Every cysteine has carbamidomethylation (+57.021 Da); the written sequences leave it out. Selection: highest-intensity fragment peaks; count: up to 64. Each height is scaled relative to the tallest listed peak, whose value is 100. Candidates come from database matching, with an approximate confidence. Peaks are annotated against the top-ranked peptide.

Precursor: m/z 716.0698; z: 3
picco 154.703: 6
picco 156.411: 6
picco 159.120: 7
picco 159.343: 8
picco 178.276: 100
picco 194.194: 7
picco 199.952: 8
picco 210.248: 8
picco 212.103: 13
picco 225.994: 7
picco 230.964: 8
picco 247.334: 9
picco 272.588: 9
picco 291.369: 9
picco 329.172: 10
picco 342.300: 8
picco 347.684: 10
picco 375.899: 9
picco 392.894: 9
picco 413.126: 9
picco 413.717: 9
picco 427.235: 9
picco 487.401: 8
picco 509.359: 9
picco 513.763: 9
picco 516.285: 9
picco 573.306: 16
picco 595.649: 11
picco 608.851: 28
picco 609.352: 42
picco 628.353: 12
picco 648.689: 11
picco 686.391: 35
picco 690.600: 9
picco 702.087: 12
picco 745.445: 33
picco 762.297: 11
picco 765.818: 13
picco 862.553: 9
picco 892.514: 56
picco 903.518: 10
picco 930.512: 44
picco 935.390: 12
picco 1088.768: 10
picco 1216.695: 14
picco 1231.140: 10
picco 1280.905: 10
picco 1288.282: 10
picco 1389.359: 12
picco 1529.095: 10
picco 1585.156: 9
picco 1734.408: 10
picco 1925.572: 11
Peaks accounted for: y7+ at 745.445, y8+ at 892.514, y11+ at 1216.695, y11++ at 608.851, b5+ at 516.285, b6+ at 573.306, b7+ at 686.391, b9+ at 930.512, y11++ 13C at 609.352
Likeliest peptide: AVVM[Oxidation]VGLPFPNIFSGELIVK
ID confidence: 90%
Molecular formula: C102H164N22O26S
Theoretical neutral mass: 2145.1908 Da
Precursor error: -1.5 ppm
Intensity explained: 36%
Bonds covered: 6 of 19
Protein match: ATP-dependent DNA helicase CHL1 (CHL1, P22516)
Position in protein: 742-761
Species: Saccharomyces cerevisiae
Neutral mass: 2145.188 Da

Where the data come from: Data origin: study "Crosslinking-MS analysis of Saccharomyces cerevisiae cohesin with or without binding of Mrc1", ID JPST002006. Taxon: Saccharomyces cerevisiae. Experimental condition: material: purified proteins (cohesin, Tof1-Csm3, Chl1); treatment: with Mrc1; extract: size exclusion chromatography crosslink enrichment; fraction: SEC fraction 7. Cleaved with trypsin. Instrument | Orbitrap Fusion Lumos.